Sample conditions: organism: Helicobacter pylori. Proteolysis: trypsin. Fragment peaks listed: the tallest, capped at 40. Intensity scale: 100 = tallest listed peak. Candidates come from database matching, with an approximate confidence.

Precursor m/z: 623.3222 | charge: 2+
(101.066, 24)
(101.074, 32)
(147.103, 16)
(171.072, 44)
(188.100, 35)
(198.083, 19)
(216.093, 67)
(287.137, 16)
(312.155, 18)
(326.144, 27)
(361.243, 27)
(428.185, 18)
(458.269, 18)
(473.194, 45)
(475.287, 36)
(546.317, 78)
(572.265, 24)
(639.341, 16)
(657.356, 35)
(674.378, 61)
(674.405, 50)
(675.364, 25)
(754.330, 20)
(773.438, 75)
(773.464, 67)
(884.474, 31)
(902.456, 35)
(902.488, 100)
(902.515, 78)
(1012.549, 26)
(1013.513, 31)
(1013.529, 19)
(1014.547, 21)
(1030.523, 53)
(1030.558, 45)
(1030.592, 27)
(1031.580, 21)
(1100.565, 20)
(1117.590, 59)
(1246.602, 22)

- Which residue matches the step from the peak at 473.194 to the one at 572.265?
  Gap of 99.071 observed, consistent with residue mass 99.068 for valine (V).

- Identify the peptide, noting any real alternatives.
  (+57.02)-ASQEVQANTLK (good)

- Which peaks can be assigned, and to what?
  188.100 = a2; 326.144 = b3-18; 361.243 = y3; 458.269 = y4-17; 473.194 = b4; 475.287 = y4; 546.317 = y5; 572.265 = b5; 657.356 = y6-17; 674.378 = y6; 754.330 = b7-17; 773.464 = y7; 884.474 = y8-18; 902.488 = y8; 1012.549 = y9-18; 1013.529 = y9-17; 1030.558 = y9; 1100.565 = y10-17; 1117.590 = y10

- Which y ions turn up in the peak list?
  y3, y4, y5, y6, y7, y8, y9 and y10.

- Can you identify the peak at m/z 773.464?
  m/z 773.464 is identified as y7, representing the last 7 residues (VQANTLK), charge 1+.